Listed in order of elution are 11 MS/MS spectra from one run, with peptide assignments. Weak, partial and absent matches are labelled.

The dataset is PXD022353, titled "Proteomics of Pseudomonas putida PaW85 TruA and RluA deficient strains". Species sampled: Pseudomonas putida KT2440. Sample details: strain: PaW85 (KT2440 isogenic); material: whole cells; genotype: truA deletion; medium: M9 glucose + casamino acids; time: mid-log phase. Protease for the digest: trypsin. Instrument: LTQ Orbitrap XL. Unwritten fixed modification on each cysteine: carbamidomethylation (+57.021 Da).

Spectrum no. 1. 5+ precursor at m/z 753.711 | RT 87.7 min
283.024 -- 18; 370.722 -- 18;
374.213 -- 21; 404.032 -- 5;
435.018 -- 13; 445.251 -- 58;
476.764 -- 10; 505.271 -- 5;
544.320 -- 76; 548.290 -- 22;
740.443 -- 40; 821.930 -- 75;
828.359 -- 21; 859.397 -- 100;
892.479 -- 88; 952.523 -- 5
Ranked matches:
1. AAAAKEESDDDEEESESGDDEEEAESGPDPVVAAQR via the M+1 peak | 0.60
2. another sequence or form | 0.40
Fragment ions: {"y7^2": 370.72, "y3": 374.21, "y4": 445.25, "y9^2": 476.76, "y10^2": 505.27, "y5": 544.32, "y7": 740.44, "y9": 952.52}

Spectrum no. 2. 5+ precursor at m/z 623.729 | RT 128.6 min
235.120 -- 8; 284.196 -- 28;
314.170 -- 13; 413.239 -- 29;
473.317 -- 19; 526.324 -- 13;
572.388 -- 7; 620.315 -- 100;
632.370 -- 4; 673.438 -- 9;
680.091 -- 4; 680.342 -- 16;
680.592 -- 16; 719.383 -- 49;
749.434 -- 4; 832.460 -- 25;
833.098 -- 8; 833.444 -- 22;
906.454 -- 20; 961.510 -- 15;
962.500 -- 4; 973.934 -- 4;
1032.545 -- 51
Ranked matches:
1. VAIIGYGSQGHAQACNLKDSGVDVTVGLRK via the M+1 peak | 0.55
2. another sequence or form | 0.45
Fragment ions: {"b3": 284.20, "y4": 473.32, "y5": 572.39, "y6": 673.44, "y24^3": 833.10, "y26^3": 906.45}

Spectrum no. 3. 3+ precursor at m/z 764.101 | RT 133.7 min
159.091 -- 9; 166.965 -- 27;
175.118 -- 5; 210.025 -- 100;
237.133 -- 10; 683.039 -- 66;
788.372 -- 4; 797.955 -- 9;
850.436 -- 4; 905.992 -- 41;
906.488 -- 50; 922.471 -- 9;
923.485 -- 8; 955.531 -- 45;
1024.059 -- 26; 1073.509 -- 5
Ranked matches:
1. KIHVTDTILRDAHQSLLATR via the M+2 peak | 0.90
Fragment ions: {"y1": 175.12, "int HV": 237.13, "y18^3": 683.04, "y14^2": 797.96, "y16^2": 905.99, "b16-NH3^2": 906.49, "y17^2": 955.53, "y18^2": 1024.06}

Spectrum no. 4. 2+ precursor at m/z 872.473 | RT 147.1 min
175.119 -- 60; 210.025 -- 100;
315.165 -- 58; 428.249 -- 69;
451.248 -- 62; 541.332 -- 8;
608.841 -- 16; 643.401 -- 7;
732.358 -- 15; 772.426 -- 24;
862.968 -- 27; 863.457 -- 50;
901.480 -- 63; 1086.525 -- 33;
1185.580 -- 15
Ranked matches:
1. SINLLVSDEELAQRR via the M+1 peak | 0.90
Fragment ions: {"y1": 175.12, "b3": 315.17, "b4": 428.25, "y7^2": 451.25, "b5": 541.33, "y5": 643.40, "parent-H2O^2": 862.97, "parent-NH3^2": 863.46, "y7": 901.48, "y9-NH3": 1086.53, "y10-NH3": 1185.58}

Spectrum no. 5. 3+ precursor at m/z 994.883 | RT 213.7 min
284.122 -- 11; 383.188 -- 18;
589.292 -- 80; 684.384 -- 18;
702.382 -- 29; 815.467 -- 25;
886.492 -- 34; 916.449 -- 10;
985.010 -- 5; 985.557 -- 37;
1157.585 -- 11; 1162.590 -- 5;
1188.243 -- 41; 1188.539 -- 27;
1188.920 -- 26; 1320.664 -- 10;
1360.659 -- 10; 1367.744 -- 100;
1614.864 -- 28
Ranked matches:
1. FKGQTVLNGIDLTVQPGEVVAIIGPSGSGK via the M+1 peak | 0.60
2. another sequence or form | 0.40
Fragment ions: {"int PGE": 284.12, "int PGEV": 383.19, "y7": 589.29, "y15^2": 684.38, "y8": 702.38, "y9": 815.47, "y10": 886.49, "y11": 985.56, "y15": 1367.74, "b15": 1614.86}

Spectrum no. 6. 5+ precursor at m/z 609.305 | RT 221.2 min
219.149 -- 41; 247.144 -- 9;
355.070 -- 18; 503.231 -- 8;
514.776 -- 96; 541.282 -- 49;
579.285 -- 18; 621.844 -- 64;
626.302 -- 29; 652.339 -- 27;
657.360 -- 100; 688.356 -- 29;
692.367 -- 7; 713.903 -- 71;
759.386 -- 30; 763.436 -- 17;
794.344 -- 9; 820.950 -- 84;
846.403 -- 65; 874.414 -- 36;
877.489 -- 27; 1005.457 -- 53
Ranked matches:
1. KNADELAQKYAALCDVFVMDAFGTAHR via the M+1 peak | 0.90
Fragment ions: {"y9^2": 503.23, "y5": 541.28, "y11^2": 626.30, "b12^2": 652.34, "y6": 688.36, "y7": 759.39, "b15^2": 846.40, "y8": 874.41, "y9": 1005.46}

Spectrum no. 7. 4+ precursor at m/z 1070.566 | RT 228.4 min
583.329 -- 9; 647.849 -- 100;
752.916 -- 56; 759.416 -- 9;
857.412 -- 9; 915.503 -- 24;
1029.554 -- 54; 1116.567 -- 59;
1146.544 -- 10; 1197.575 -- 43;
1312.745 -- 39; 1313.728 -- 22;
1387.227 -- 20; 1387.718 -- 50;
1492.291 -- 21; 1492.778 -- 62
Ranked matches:
1. IRGAGLDVFVHEPLPIDSPLLQLDNVVATPHIGSATEETR via the M+2 peak | 0.35
2. IRGAGLDVFVHEPLPIDSPLLQLDN(deam)VVATPHIGSATEETR via the M+1 peak | 0.20
3. another sequence or form | 0.45
Fragment ions (top candidate): {"b11^2": 583.33, "b12^2": 647.85, "b14^2": 752.92, "b17^2": 915.50, "y11": 1197.58, "y26^2": 1387.23, "y26^2 iso1": 1387.72, "y28^2": 1492.29}

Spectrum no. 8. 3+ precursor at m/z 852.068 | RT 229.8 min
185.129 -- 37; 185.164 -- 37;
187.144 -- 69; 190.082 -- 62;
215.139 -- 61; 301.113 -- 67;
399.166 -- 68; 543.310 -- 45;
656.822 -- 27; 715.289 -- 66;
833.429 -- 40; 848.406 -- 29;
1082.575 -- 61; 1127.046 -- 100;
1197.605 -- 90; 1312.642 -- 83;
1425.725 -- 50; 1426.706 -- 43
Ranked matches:
1. DGQPWDANMILDDGGDLTELLHK via the M+1 peak | 0.30
2. DGQPWDANMILDDGGDLTEILHK via the M+1 peak | 0.30
3. another sequence or form | 0.40
Fragment ions (top candidate): {"int LT-CO": 187.14, "int LT": 215.14, "b3": 301.11, "int PWD": 399.17, "y12^2": 656.82, "int PWDANM": 715.29, "y10": 1082.58, "y20^2": 1127.05, "y11": 1197.61, "y12": 1312.64, "y13": 1425.73}

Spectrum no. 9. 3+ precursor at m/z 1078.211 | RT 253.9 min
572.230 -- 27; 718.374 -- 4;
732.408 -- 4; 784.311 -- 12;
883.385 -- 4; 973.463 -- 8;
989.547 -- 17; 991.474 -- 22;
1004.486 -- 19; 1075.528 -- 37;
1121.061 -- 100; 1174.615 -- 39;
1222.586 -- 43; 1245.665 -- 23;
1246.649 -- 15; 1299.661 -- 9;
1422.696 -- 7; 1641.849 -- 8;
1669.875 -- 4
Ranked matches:
1. LADSEGATFVPPFDDPDVIAGQGTVAMEILR via the M+1 peak | 0.60
2. another sequence or form | 0.40
Fragment ions: {"y6": 732.41, "b10-H2O": 973.46, "y9": 989.55, "b10": 991.47, "y21^2": 1121.06, "y11": 1174.62, "y12": 1245.67, "y16": 1669.88}

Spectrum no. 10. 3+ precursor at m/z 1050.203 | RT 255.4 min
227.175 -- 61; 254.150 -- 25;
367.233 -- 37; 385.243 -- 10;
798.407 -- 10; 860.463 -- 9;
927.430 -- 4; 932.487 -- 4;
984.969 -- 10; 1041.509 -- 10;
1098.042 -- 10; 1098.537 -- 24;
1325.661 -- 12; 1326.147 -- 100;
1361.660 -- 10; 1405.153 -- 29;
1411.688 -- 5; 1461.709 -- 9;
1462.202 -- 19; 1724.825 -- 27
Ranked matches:
1. LLLSAPDMLLLDEPTN(deam)HLDADSVAWLER | 0.80
2. another sequence or form | 0.20
Fragment ions: {"b2": 227.18, "int LLSA": 385.24, "y7": 860.46, "y16^2": 927.43, "y17^2": 984.97, "y18^2": 1041.51, "y19^2": 1098.04, "y19^2 iso1": 1098.54, "y23^2": 1326.15, "y24^2": 1361.66, "y25^2": 1405.15, "y12": 1411.69, "y26^2": 1461.71, "y26^2 iso1": 1462.20, "y15": 1724.83}

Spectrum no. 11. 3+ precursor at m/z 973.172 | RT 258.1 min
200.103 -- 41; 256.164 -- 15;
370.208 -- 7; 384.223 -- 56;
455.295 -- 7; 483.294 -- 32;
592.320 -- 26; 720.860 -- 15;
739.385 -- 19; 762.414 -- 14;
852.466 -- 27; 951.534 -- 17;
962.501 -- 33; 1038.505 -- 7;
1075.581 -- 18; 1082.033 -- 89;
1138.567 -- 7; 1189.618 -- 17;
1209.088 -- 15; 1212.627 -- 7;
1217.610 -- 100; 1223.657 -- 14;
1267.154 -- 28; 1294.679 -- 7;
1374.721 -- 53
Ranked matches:
1. AIAQVGTISANSDNSIGEIIAEAMEKVGK via the M+1 peak | 0.90
Fragment ions: {"int AQ": 200.10, "b3": 256.16, "b4": 384.22, "a5": 455.30, "b5": 483.29, "y7": 762.41, "y9": 962.50, "y20^2": 1038.51, "y10": 1075.58, "y21^2": 1082.03, "y22^2": 1138.57, "y24-NH3^2": 1209.09, "y24^2": 1217.61, "y25^2": 1267.15, "y13": 1374.72}